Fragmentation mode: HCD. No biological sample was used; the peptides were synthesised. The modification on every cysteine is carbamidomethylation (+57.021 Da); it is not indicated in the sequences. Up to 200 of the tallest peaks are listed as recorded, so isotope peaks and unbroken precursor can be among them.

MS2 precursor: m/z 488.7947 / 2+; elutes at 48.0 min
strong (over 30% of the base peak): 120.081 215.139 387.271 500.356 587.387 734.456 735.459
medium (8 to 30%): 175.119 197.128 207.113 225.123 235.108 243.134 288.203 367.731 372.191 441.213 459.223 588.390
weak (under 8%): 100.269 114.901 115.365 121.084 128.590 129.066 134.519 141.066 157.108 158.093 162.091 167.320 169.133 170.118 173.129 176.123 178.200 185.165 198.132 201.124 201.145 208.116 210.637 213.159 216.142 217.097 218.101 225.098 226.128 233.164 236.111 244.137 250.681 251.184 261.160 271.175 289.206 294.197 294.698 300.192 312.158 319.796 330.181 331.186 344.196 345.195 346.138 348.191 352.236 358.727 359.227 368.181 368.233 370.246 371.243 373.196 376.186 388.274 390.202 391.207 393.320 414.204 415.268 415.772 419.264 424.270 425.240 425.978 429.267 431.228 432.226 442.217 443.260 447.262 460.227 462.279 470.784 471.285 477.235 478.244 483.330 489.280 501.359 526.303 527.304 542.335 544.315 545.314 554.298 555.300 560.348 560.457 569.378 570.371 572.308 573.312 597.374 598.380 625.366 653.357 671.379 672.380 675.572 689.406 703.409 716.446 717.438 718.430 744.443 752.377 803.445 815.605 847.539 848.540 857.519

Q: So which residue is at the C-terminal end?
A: That is arginine (R).

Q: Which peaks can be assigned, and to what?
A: 175.119 y1 +R, 288.203 y2 +L, 387.271 y3 +V, 500.356 y4 +L, 250.681 y4++, 587.387 y5 +S, 294.197 y5++, 734.456 y6 +F, 367.731 y6++, 847.539 y7 +I, 424.270 y7++, 243.134 b2 +EI, 390.202 b3 +F, 477.235 b4 +S, 157.108 y1-H2O, 158.093 y1-NH3, 271.175 y2-NH3, 370.246 y3-NH3, 483.330 y4-NH3, 569.378 y5-H2O, 716.446 y6-H2O, 358.727 y6-H2O++, 415.268 y7-H2O++, 225.123 b2-H2O, 372.191 b3-H2O, 459.223 b4-H2O, 572.308 b5-H2O, 671.379 b6-H2O, 215.139 a2, 173.129 int SL-CO, 185.165 int LV-CO, 201.124 int SL, 207.113 int FS-CO, 213.159 int LV, 217.097 int FS-H2O, 233.164 int IF-CO, 235.108 int FS, 261.160 int IF, 300.192 int SLV, 330.181 int IFS-H2O, 348.191 int IFS, 447.262 int FSLV, 120.081 immonium F, 121.084 immonium F M+1, 176.123 y1 M+1, 208.116 int FS-CO M+1, 216.142 a2 M+1, 218.101 int FS-H2O M+1, 226.128 b2-H2O M+1, 236.111 int FS M+1, 244.137 b2 M+1, 251.184 y4++ M+1, 289.206 y2 M+1, 294.698 y5++ M+1, 331.186 int IFS-H2O M+1, 359.227 y6-H2O++ M+1, 368.233 y6++ M+1, 373.196 b3-H2O M+1, 388.274 y3 M+1, 391.207 b3 M+1, 415.772 y7-H2O++ M+1, 460.227 b4-H2O M+1, 501.359 y4 M+1, 573.312 b5-H2O M+1, 588.390 y5 M+1, 672.380 b6-H2O M+1, 735.459 y6 M+1, 848.540 y7 M+1

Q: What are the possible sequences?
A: EIFSLVLR (99%)

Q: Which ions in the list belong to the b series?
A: b2, b3 and b4.

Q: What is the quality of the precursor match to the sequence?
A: Since the calculated m/z is 488.7949, the error works out to -0.5 ppm.

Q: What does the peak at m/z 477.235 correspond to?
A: At m/z 477.235: b4, corresponding to the first 4 residues (EIFS), charge 1+.